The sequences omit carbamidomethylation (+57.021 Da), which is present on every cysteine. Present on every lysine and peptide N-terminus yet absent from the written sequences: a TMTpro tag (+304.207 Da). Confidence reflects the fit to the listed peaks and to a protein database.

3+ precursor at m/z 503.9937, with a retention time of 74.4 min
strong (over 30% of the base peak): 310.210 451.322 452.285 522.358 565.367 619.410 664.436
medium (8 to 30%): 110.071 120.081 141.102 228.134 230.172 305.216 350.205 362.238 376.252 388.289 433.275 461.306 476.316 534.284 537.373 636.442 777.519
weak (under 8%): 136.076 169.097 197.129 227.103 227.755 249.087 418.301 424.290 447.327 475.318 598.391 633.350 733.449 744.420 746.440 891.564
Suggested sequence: FLVLNPAK [0.99]
Modifications: only the fixed ones
Calculated mass: 1508.9576 Da
Explained intensity: 73%
Bonds covered: 7 of 7
Protein match: MAP/microtubule affinity-regulating kinase 4 (MARK4, Q96L34)
Residues: 290-297
Species: Homo sapiens
Precursor neutral mass: 1508.959 Da
Residues the ladder does not order: none
Fragment annotation:
120.081,immonium F
141.102,int(PA-CO)
169.097,int(PA)
228.134,int(LN)
305.216,intact tag
310.210,y3^2
424.290,a1
451.322,y1
452.285,b1
522.358,y2
537.373,a2
565.367,b2
619.410,y3
636.442,a3
664.436,b3
733.449,y4
777.519,b4
891.564,b5

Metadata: The sample is from Homo sapiens. Recorded for this sample: material: cells. Enzyme: trypsin. Fragmentation method: HCD.